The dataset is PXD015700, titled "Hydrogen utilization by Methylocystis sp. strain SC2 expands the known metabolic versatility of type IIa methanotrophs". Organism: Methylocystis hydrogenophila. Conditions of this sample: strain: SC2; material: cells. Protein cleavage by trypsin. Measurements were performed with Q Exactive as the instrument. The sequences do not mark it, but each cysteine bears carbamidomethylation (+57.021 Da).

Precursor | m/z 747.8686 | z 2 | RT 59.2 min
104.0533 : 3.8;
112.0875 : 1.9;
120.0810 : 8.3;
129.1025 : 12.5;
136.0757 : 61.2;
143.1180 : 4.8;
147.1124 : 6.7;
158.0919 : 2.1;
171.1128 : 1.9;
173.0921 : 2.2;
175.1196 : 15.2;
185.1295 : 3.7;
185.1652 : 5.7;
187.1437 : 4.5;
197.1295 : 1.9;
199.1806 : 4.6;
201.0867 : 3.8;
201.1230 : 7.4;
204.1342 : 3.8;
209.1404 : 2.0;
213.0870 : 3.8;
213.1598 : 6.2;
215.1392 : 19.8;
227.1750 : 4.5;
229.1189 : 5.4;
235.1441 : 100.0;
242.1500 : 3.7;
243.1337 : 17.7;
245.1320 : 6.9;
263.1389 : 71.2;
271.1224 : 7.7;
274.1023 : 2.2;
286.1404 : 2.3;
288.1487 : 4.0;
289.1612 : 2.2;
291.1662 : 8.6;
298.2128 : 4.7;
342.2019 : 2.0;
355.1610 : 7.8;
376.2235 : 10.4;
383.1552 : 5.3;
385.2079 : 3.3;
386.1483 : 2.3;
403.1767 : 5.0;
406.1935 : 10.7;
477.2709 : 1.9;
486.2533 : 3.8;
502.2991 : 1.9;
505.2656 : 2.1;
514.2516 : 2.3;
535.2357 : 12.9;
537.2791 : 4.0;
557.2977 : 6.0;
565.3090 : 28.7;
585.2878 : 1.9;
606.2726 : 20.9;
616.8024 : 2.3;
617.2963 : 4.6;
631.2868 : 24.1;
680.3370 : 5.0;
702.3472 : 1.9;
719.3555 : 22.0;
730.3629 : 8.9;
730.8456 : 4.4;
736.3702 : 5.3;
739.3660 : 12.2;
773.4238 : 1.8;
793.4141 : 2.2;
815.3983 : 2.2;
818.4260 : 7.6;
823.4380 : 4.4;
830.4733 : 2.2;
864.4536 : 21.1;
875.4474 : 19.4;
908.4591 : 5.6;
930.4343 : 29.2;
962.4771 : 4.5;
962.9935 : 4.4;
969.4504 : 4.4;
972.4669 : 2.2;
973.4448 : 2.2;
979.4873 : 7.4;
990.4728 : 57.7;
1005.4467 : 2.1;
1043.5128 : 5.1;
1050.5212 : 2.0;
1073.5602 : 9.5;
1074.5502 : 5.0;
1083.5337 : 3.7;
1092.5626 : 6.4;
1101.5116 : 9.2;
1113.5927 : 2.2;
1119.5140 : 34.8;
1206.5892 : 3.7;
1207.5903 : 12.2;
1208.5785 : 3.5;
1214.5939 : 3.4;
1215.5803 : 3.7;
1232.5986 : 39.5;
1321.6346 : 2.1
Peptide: MRDIDAIDLYNR
Est. probability: 99%
Formula: C63H103N19O21S; Theoretical neutral mass: 1493.7297 Da; Error: -4.7 ppm; Explained intensity: 28%; Backbone bonds with an ion: 10 of 11; Stretches of unproven order: M1-R2
Fragment annotation: Imm-M at 104.0533, Imm-R-NH3 at 112.0875, Imm-Y at 136.0757, y1-NH3+ at 158.0919, y1+ at 175.1196, b2-NH3+ at 271.1224, b2+ at 288.1487, y2+ at 289.1612, IDL internal at 342.2019, b3-NH3+ at 386.1483, b3+ at 403.1767, IDLY internal at 505.2656, y4+ at 565.3090, b5+ at 631.2868, y5+ at 680.3370, precursor-NH3++ at 739.3660, y6+ at 793.4141, b7+ at 815.3983, y7+ at 864.4536, b8+ at 930.4343, y8+ at 979.4873, b9+ at 1043.5128, y9-H2O+ at 1074.5502, y9+ at 1092.5626, b10+ at 1206.5892, y10+ at 1207.5903